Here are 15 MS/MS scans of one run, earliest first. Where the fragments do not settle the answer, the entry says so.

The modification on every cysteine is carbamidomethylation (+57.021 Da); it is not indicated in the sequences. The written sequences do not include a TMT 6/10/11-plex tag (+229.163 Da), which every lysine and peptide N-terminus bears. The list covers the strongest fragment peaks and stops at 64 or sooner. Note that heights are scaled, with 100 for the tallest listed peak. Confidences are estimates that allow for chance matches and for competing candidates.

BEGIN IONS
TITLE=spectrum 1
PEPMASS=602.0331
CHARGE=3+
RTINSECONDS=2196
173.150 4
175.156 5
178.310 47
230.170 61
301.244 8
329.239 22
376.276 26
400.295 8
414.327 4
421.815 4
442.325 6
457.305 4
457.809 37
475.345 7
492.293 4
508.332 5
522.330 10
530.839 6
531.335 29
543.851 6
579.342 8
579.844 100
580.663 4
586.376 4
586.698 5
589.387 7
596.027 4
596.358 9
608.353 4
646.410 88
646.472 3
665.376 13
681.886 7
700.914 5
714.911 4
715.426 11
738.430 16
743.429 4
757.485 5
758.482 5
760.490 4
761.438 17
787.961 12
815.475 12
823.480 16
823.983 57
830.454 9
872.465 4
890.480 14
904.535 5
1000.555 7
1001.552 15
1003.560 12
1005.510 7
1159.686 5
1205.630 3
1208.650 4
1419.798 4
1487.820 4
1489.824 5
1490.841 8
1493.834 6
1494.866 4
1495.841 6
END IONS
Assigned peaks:
mz,ion
376.276,y1
475.345,y2
589.387,y3
646.410,y4
761.438,y5
890.480,y6
1005.510,y7
681.886,y8 2+
738.430,y9 2+
329.239,b1
442.325,b2
400.295,b3 2+
457.809,b4 2+
522.330,b5 2+
579.844,b6 2+
608.353,b7 2+
665.376,b8 2+
714.911,b9 2+
872.465,y6-H2O
301.244,a1
414.327,a2
596.027,precursor-H2O 3+
596.358,precursor-NH3 3+
586.376,int IKD
230.170,intact tag
Ranking:
* VIKDEN(+0.98)GNVK, probability 0.99
Elemental formula: C71[13C]12H141N16[15N]3O24

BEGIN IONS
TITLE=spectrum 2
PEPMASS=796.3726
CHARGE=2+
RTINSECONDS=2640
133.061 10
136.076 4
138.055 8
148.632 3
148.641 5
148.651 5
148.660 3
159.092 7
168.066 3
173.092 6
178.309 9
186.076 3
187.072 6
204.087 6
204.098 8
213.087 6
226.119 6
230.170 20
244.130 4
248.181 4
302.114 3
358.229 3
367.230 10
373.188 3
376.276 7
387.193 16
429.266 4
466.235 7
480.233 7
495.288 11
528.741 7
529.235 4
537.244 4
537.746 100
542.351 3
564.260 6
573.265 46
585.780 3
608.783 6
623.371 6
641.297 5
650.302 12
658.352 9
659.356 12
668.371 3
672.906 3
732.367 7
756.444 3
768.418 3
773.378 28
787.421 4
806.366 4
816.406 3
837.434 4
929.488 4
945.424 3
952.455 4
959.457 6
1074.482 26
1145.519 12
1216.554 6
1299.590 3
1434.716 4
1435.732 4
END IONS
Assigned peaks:
mz,ion
133.061,y1
204.098,y2
367.230,b1
495.288,b2
658.352,b3
773.378,b4
959.457,b5
1074.482,b6
537.746,b6 2+
1145.519,b7
573.265,b7 2+
1216.554,b8
608.783,b8 2+
187.072,y2-NH3
528.741,b6-H2O 2+
529.235,b6-NH3 2+
564.260,b7-H2O 2+
1299.590,b9-H2O
650.302,b9-H2O 2+
173.092,int AT
226.119,int AAT-H2O
244.130,int AAT
302.114,int DW
136.076,Y immonium
159.092,W immonium
230.170,intact tag
Ranking:
* HQYDWDAATAAN, probability 0.99
Elemental formula: C67[13C]4H99N18[15N]O23

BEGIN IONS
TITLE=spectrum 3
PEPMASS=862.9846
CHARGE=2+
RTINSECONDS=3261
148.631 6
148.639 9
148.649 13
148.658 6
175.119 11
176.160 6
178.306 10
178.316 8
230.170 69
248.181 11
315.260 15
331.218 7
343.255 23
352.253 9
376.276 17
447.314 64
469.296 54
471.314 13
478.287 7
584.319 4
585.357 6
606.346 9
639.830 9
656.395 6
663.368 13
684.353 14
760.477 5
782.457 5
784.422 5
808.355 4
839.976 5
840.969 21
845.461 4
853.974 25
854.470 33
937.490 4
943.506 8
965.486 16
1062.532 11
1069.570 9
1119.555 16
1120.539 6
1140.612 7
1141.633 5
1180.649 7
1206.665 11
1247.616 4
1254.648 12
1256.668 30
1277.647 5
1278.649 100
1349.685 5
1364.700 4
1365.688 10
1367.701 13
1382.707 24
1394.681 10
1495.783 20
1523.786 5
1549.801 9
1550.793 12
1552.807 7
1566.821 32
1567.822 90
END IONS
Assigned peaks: none
Ranking: none found

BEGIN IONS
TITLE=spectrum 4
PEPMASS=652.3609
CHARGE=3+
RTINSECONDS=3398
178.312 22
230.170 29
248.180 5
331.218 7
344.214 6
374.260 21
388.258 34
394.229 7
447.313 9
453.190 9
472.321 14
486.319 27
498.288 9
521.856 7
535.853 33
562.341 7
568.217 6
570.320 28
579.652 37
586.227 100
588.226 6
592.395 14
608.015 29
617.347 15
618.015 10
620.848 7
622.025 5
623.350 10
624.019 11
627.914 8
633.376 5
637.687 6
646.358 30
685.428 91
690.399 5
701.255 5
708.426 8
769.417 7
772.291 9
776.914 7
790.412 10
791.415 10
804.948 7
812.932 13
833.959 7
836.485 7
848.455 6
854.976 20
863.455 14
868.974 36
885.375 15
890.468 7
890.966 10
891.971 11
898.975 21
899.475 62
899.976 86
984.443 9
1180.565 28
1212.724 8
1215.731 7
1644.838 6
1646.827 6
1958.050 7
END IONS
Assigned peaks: none
Ranking: no reliable match

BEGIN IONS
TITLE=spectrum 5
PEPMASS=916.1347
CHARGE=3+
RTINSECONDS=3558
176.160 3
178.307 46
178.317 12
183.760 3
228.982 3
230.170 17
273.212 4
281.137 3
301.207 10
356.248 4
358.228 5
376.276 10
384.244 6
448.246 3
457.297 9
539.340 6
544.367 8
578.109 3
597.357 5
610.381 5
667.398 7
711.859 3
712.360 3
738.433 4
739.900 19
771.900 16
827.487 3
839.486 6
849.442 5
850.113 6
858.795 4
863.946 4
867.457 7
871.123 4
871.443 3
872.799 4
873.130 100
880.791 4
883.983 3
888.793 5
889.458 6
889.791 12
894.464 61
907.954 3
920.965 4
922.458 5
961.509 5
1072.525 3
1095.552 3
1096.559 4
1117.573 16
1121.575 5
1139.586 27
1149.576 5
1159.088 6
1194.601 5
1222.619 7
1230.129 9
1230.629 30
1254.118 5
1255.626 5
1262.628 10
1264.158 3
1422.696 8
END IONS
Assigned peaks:
mz,ion
376.276,y1
539.340,y2
610.381,y3
667.398,y4
738.433,y5
839.486,y6
1139.586,y9
1422.696,y12
711.859,y12 2+
301.207,b1
1121.575,y9-H2O
273.212,a1
230.170,intact tag
712.360,y12 2+ isotope
Ranking:
* AMPNIMMFRPADGNETAGAYK at M+3, probability 0.90
Elemental formula: C114[13C]8H193N29[15N]2O34S3

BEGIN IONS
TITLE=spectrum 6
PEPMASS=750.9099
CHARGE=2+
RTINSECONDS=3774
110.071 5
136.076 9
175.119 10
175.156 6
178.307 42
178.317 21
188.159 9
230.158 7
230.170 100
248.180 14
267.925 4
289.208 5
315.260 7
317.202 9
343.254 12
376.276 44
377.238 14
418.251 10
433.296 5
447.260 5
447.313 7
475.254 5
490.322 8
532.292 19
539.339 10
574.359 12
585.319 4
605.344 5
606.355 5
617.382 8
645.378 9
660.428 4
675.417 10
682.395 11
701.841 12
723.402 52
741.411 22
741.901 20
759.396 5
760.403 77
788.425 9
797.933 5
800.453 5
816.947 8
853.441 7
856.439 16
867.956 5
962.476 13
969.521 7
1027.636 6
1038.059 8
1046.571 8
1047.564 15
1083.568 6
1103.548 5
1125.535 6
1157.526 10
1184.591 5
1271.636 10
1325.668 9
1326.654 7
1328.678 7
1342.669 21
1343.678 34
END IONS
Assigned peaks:
mz,ion
376.276,y1
539.339,y2
741.411,y3
856.439,y4
969.521,y5
1083.568,y6
317.202,b1
418.251,b2
532.292,b3
645.378,b4
760.403,b5
962.476,b6
1125.535,b7
723.402,y3-H2O
289.208,a1
617.382,a4
741.901,precursor-H2O 2+
136.076,Y immonium
230.170,intact tag
Ranking:
* STNLDW(+15.99)YK, probability 0.90
Elemental formula: C63[13C]8H107N13[15N]2O20

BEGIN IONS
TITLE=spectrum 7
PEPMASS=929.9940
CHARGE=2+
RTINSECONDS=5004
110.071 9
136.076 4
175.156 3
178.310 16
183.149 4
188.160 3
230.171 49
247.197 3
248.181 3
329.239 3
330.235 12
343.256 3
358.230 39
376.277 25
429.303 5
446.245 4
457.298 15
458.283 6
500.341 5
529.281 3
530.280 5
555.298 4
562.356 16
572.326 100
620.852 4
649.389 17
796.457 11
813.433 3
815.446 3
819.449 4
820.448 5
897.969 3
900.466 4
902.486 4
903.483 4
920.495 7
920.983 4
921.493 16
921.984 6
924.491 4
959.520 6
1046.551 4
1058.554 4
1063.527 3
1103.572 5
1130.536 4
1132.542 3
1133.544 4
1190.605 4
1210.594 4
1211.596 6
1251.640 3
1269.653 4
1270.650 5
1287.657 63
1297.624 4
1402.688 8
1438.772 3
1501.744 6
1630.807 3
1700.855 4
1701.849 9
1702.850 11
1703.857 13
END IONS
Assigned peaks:
mz,ion
376.277,y1
562.356,y2
649.389,y3
796.457,y4
959.520,y5
1046.551,y6
1103.572,y7
1190.605,y8
1287.657,y9
1402.688,y10
1501.744,y11
358.230,b1
457.298,b2
572.326,b3
813.433,b6
900.466,b7
1063.527,b8
1210.594,b9
1297.624,b10
1269.653,y9-H2O
555.298,b3-NH3
330.235,a1
429.303,a2
920.983,precursor-H2O 2+
136.076,Y immonium
230.171,intact tag
1211.596,b9 isotope
1270.650,y9-H2O isotope
Ranking:
* QVDPSGSYFSWK, probability 0.99
Elemental formula: C81[13C]8H129N17[15N]2O24

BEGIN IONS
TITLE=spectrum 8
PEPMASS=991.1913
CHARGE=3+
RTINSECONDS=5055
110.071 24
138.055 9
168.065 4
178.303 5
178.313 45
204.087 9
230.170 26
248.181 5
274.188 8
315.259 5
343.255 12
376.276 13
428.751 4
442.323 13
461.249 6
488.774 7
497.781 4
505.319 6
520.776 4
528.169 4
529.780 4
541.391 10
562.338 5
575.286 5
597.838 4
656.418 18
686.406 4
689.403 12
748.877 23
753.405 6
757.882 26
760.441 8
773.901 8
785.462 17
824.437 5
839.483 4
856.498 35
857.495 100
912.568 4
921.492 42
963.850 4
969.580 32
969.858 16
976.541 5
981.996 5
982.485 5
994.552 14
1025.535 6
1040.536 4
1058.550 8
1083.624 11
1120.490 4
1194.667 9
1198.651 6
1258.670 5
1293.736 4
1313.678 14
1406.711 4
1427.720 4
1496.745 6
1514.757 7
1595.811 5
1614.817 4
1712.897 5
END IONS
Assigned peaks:
mz,ion
376.276,y1
505.319,y2
753.405,y4
824.437,y5
921.492,y6
461.249,y6 2+
1058.550,y7
529.780,y7 2+
1258.670,y9
343.255,b1
442.323,b2
541.391,b3
656.418,b4
785.462,b5
856.498,b6
969.580,b7
1083.624,b8
1198.651,b9
1313.678,b10
1427.720,b11
1514.757,b12
1712.897,b14
1025.535,b17 2+
689.403,y4-CH4SO
760.441,y5-CH4SO
857.495,y6-CH4SO
994.552,y7-CH4SO
1040.536,y7-H2O
497.781,y7-CH4SO 2+
520.776,y7-H2O 2+
1194.667,y9-CH4SO
1293.736,y10-CH4SO
1496.745,b12-H2O
1595.811,b13-H2O
315.259,a1
110.071,H immonium
230.170,intact tag
Ranking:
* LVVDEAINDDNSVVSLHPATM(+15.99)EK at M+1, probability 0.95
Elemental formula: C122[13C]8H214N30[15N]2O44S

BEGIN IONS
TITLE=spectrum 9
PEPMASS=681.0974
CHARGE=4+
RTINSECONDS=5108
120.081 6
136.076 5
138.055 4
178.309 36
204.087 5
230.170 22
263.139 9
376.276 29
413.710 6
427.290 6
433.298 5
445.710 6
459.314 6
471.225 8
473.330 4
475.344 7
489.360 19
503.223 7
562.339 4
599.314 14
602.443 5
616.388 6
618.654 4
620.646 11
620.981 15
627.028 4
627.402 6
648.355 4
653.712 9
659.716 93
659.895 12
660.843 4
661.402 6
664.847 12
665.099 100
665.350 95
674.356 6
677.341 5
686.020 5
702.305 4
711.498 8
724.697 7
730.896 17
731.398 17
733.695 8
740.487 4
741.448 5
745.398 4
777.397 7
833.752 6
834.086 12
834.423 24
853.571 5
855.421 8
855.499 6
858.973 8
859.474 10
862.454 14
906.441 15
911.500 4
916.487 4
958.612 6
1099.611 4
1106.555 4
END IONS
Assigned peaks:
mz,ion
376.276,y1
445.710,y5 2+
503.223,y6 2+
702.305,y9 2+
620.646,y11 3+
616.388,b4
862.454,b6
659.895,b8 2+
858.973,b11 2+
916.487,b12 2+
459.314,y2-CH4SO
413.710,y5-CH4SO 2+
471.225,y6-CH4SO 2+
665.099,precursor-CH4SO 4+
230.170,intact tag
620.981,y11 3+ isotope
665.350,precursor-CH4SO 4+ isotope
859.474,b11 2+ isotope
Ranking:
* SSVLMDVKPWDDETDM(+15.99)K with a sodium ion in place of a proton (+21.982 Da) (unlocalised), probability 0.35

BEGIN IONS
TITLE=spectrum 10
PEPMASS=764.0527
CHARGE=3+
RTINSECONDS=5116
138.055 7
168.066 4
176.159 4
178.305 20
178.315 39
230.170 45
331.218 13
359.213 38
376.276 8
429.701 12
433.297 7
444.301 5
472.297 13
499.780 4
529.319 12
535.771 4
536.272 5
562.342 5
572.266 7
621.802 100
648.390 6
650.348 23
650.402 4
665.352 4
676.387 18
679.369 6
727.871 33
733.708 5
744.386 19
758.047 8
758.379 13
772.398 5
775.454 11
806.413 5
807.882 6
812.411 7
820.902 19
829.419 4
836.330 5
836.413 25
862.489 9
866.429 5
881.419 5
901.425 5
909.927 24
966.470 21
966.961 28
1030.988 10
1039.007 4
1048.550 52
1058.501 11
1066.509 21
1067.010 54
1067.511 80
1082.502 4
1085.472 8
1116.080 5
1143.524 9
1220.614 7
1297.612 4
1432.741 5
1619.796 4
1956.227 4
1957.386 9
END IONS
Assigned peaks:
mz,ion
376.276,y1
650.348,y3
836.413,y5
1143.524,y8
572.266,y8 2+
621.802,y9 2+
807.882,y13 2+
881.419,y14 2+
909.927,y15 2+
966.470,y16 2+
359.213,b1
472.297,b2
529.319,b3
676.387,b4
775.454,b5
862.489,b6
1048.550,b8
331.218,a1
444.301,a2
648.390,a4
758.047,precursor-H2O 3+
758.379,precursor-NH3 3+
230.170,intact tag
Ranking:
* EIGFVSADVGLDADNCK and a sodium ion in place of a proton (+21.982 Da), position not fixed by the fragments, probability 0.90

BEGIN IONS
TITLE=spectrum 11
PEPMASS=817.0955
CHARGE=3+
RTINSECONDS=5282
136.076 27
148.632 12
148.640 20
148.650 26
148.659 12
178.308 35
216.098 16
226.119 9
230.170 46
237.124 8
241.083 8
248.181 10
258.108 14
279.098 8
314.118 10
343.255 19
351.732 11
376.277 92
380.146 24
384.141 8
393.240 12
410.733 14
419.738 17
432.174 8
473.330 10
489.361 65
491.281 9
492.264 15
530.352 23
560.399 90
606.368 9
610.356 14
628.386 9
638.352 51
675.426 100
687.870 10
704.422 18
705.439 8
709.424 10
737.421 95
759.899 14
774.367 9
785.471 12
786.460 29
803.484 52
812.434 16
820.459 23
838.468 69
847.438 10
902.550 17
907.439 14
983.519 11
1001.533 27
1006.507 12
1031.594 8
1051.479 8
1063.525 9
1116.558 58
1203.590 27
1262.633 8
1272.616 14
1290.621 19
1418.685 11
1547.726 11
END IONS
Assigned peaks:
mz,ion
376.277,y1
489.361,y2
560.399,y3
675.426,y4
803.484,y5
902.550,y6
1031.594,y7
491.281,b3
638.352,b4
737.421,b5
838.468,b6
1001.533,b7
1116.558,b8
1203.590,b9
1290.621,b10
1418.685,b11
1547.726,b12
786.460,y5-NH3
820.459,b6-H2O
983.519,b7-H2O
1272.616,b10-H2O
610.356,a4
709.424,a5
1262.633,a10
216.098,int SQ
258.108,int QE
279.098,int YD
380.146,int TYD
432.174,int SSQE
136.076,Y immonium
230.170,intact tag
Ranking:
* GFGFVTYDSSQEVQN(+0.98)AIK, probability 0.99
Elemental formula: C105[13C]8H171N23[15N]2O35

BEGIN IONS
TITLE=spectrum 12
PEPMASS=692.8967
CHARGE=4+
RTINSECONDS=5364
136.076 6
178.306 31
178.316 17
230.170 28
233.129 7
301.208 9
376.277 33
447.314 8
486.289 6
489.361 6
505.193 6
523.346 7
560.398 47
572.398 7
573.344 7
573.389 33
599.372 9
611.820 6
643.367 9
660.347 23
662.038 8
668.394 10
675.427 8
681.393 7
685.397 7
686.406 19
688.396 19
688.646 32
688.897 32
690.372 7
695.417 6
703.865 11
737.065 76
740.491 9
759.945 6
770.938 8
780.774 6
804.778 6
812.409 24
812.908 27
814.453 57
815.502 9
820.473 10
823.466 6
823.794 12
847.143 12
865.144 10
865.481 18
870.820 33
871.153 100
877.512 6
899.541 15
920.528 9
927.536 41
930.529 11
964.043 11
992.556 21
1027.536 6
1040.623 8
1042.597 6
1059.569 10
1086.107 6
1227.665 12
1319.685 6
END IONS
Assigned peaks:
mz,ion
376.277,y1
447.314,y2
560.398,y3
675.427,y4
573.389,y6 2+
695.417,y8 2+
770.938,y9 2+
820.473,y10 2+
920.528,y12 2+
964.043,y13 2+
992.556,y14 2+
662.038,y14 3+
780.774,y18 3+
823.466,y19 3+
301.208,b1
486.289,b3
599.372,b4
686.406,b5
668.394,b5-H2O
688.396,precursor-H2O 4+
688.646,precursor-NH3 4+
230.170,intact tag
688.897,precursor-NH3 4+ isotope
823.794,y19 3+ isotope
Ranking:
* AQGLSVGSSLVEEDKLDLAK, carrying a sodium ion in place of a proton (+21.982 Da) at an undetermined site, probability 0.90

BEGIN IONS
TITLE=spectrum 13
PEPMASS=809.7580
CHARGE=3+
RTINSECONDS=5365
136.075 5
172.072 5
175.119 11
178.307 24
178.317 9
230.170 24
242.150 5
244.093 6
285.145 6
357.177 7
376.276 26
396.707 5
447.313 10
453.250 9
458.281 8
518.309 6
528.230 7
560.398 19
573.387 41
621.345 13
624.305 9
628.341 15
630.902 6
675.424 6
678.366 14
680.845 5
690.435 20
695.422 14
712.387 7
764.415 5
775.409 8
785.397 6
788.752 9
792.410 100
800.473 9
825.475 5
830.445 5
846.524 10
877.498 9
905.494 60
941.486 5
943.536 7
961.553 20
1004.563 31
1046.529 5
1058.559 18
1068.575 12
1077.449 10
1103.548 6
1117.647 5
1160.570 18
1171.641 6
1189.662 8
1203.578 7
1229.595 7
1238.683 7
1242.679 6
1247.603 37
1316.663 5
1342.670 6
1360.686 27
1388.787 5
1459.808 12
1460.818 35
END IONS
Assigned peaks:
mz,ion
175.119,y1
628.341,y6
775.409,y7
458.281,b2
621.345,b3
678.366,b4
792.410,b5
905.494,b6
1004.563,b7
1117.647,b8
764.415,a5
877.498,a6
242.150,int GIA
357.177,int GIAD
136.075,Y immonium
230.170,intact tag
Ranking:
* DLYGNIVLSGGTTMFPGIADR at M+1, probability 0.99
Elemental formula: C105[13C]4H173N26[15N]O33S

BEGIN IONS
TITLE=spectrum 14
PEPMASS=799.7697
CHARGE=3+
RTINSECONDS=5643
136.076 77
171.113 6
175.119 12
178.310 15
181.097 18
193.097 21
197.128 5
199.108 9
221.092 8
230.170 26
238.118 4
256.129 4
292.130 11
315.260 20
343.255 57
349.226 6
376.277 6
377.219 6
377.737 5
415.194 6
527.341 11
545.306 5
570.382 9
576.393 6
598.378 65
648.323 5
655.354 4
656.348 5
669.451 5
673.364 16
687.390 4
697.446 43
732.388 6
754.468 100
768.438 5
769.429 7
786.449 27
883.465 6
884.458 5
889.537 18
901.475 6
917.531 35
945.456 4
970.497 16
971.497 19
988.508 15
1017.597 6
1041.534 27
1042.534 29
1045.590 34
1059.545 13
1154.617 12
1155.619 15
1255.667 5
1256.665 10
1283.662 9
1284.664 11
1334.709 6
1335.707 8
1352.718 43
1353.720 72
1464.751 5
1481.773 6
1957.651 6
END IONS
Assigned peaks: none
Ranking: none found

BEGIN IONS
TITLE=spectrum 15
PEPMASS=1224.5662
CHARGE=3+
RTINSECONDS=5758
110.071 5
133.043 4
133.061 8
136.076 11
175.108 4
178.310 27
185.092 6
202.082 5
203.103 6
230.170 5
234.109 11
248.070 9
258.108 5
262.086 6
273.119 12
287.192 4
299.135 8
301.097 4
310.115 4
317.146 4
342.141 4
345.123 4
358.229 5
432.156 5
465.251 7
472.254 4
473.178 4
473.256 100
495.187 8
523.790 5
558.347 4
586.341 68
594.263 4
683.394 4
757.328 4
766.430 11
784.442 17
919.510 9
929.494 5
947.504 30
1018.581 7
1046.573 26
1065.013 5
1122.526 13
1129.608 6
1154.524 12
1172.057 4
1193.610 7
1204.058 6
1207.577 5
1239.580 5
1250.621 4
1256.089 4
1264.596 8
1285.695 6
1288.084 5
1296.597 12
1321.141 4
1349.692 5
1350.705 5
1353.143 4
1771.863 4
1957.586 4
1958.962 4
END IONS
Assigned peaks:
mz,ion
133.061,y1
234.109,y2
495.187,y4
287.192,b1
358.229,b2
473.256,b3
586.341,b4
683.394,b5
784.442,b6
947.504,b7
1046.573,b8
1193.610,b9
1250.621,b10
1349.692,b11
1154.524,b19 2+
1204.058,b20 2+
1239.580,b21 2+
1296.597,b22 2+
1353.143,b23 2+
317.146,y3-H2O
766.430,b6-H2O
929.494,b7-H2O
1129.608,b9-CH4SO
1285.695,b11-CH4SO
1771.863,b15-CH4SO
1288.084,b22-NH3 2+
558.347,a4
919.510,a7
1018.581,a8
175.108,int TT-CO
185.092,int TT-H2O
202.082,int SN
203.103,int TT
248.070,int SC
258.108,int EQ
262.086,int CT
273.119,int SNA
310.115,int GHD
473.178,int DYGH
110.071,H immonium
133.043,C(cam) immonium
136.076,Y immonium
230.170,intact tag
1350.705,b11 isotope
Ranking:
* GADIPTYVM(+15.99)GVNEQDYGHDVANIISNASCTTN, probability 0.99
Elemental formula: C151[13C]4H240N41[15N]O57S2

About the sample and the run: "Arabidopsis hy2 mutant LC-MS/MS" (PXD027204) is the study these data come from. The biological material was derived from Arabidopsis thaliana. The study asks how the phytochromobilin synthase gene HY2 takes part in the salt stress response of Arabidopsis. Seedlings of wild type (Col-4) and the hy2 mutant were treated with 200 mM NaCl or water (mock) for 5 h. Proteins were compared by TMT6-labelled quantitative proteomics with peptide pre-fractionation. The sample: strain: Col-4; material: seedlings; genotype: wild type; medium: half-strength Murashige and Skoog, 1% sucrose, agar; fraction: 5. Peptides were generated by digestion with trypsin. Acquisition: HCD on Orbitrap Fusion Lumos.